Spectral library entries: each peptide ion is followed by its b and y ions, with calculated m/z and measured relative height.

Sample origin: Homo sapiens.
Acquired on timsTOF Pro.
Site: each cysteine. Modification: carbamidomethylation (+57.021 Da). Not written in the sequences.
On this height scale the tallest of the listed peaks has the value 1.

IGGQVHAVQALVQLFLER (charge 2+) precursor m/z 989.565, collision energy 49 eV
356.193 0.81 [b4]
564.314 1.00 [y4]
592.320 0.49 [b6]
663.357 0.63 [b7]
677.398 0.16 [y5]
762.426 0.40 [b8]
890.484 0.33 [b9]
1088.646 1.00 [y9]
1386.810 0.15 [y12]

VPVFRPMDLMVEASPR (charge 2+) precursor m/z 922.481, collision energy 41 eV
430.241 0.87 [y4]
559.283 0.97 [y5]
599.366 0.60 [b5]
902.476 0.67 [y8]
942.487 0.98 [b8]
1017.503 1.00 [y9]
1055.571 0.47 [b9]

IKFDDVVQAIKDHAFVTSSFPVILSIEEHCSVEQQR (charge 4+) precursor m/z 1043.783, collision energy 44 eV
242.186 0.64 [b2]
303.178 0.48 [y2]
409.226 0.45 [b7++]
504.282 0.43 [b4]
522.238 0.42 [y8++]
560.279 0.47 [y4]
586.759 0.22 [y9++]
629.364 0.10 [b11++]
651.281 0.53 [y10++]
707.823 0.52 [y11++]
718.377 0.23 [b6]
746.379 0.47 [y6]
755.407 0.67 [b13++]
790.925 0.38 [b14++]
817.445 0.10 [b7]
864.459 0.31 [b15++]
906.410 0.26 [y7]
913.994 0.24 [b16++]
945.504 0.71 [b8]
962.483 0.24 [y16++]
964.517 0.30 [b17++]
1008.033 0.51 [b18++]
1016.541 0.43 [b9]
1036.017 0.40 [y17++]
1043.469 0.28 [y8]
1051.549 0.49 [b19++]
1123.050 0.97 [y19++]
1125.084 0.69 [b20++]
1129.625 0.12 [b10]
1173.573 0.66 [y20++]
1223.108 0.12 [y21++]
1223.144 0.33 [b22++]
1296.642 1.00 [y22++]
1301.554 0.33 [y10]
1458.203 0.30 [y25++]

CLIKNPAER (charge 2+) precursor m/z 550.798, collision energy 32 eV
375.199 0.60 [y3]
387.206 0.43 [b3]
472.251 0.62 [y4]
586.294 0.45 [y5]
714.389 1.00 [y6]
827.473 0.65 [y7]

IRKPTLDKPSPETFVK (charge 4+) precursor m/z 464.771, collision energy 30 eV
246.181 0.22 [y2]
248.174 0.10 [b4++]
270.192 0.22 [b2]
312.174 0.07 [y5++]
355.240 0.26 [b6++]
360.700 0.15 [y6++]
393.250 0.32 [y3]
398.287 1.00 [b3]
404.216 0.14 [y7++]
412.753 0.15 [b7++]
452.742 0.13 [y8++]
476.801 0.20 [b8++]
494.297 0.61 [y4]
495.340 0.02 [b4]
516.790 0.15 [y9++]
525.327 0.15 [b9++]
568.843 0.24 [b10++]
574.303 0.20 [y10++]
596.388 0.31 [b5]
623.340 0.14 [y5]
681.369 0.08 [y12++]
681.891 0.07 [b12++]
709.472 0.19 [b6]
720.393 0.42 [y6]
729.896 0.08 [y13++]
732.414 0.12 [b13++]
805.949 0.15 [b14++]
807.425 0.15 [y7]
824.499 0.62 [b7]
904.477 0.23 [y8]
952.594 0.15 [b8]
1032.572 0.05 [y9]
1049.647 0.07 [b9]
1136.679 0.02 [b10]
1361.731 0.02 [y12]